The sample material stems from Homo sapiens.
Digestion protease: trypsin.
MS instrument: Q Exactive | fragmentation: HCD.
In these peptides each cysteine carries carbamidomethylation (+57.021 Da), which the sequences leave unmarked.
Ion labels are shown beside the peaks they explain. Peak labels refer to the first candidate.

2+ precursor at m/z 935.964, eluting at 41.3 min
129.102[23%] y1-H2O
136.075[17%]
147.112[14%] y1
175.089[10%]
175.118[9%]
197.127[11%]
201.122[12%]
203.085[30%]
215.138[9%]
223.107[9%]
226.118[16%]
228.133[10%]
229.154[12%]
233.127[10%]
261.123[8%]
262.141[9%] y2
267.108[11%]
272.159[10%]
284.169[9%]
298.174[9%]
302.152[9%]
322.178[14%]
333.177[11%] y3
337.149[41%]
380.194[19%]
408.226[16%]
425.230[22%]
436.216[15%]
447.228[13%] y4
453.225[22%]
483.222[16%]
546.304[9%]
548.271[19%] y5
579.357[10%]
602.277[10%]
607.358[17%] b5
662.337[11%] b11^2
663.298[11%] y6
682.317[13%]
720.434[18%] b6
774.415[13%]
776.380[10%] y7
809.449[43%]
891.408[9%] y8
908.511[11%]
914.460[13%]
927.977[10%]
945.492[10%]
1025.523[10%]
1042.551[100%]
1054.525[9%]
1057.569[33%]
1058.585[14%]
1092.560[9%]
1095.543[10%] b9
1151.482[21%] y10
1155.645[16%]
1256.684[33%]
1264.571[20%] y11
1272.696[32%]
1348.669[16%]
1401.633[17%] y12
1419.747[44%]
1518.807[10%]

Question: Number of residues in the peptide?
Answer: 16 residues.

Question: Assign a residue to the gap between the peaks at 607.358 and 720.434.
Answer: The observed gap, 113.076, agrees with the residue mass of leucine or isoleucine (L/I), 113.084.

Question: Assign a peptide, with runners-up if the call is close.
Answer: KVIEHIMEDLDTNADK
Estimated probability: 0.99

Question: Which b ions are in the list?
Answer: b5, b6, b9 and b11.

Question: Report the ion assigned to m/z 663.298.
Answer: m/z 663.298: y6, the last 6 residues (DTNADK), charge 1+.